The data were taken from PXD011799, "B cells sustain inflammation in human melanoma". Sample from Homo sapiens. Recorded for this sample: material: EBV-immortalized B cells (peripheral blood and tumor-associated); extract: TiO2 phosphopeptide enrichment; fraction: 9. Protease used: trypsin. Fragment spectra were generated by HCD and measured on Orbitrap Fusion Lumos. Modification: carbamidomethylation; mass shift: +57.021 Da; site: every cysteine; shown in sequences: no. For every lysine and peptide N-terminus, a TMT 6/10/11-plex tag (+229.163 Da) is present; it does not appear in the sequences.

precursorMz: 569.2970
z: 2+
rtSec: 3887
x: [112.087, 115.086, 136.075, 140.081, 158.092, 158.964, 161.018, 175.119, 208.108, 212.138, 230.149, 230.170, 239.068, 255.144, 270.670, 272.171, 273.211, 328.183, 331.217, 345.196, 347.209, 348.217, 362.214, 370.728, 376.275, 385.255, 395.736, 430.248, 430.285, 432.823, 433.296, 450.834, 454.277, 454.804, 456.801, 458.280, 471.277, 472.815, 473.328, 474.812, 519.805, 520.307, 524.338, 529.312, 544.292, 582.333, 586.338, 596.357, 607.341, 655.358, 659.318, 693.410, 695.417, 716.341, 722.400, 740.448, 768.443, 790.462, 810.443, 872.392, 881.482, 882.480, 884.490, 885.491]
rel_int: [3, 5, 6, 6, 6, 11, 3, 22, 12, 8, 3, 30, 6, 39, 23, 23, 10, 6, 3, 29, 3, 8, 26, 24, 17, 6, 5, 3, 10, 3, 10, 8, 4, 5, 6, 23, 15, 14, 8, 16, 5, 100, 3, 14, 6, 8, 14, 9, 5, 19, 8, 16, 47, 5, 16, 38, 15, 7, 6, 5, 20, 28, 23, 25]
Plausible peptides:
1. DIQS[Phospho]LPR (prob. 99%)
Formula: C43[13C]4H82N12[15N]O17P
Calculated mass: 1136.5794 Da
Mass error: +0.1 ppm
Bonds covered: 6 of 6
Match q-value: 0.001
Observed mass: 1136.579 Da
Peak assignments: y1 +R 175.119; y2 +P 272.171; y3 +L 385.255; b1 +D 345.196; b2 +I 458.280; b3 +Q 586.338; y1-17 158.092; y2-17 255.144; y4-98 454.277; y5-98 582.333; y6-98 695.417; b4-98 655.358; b5-98 768.443; a2 430.285; parent-98(2+) 520.307; Imm-R-17 112.087; intact tag 230.170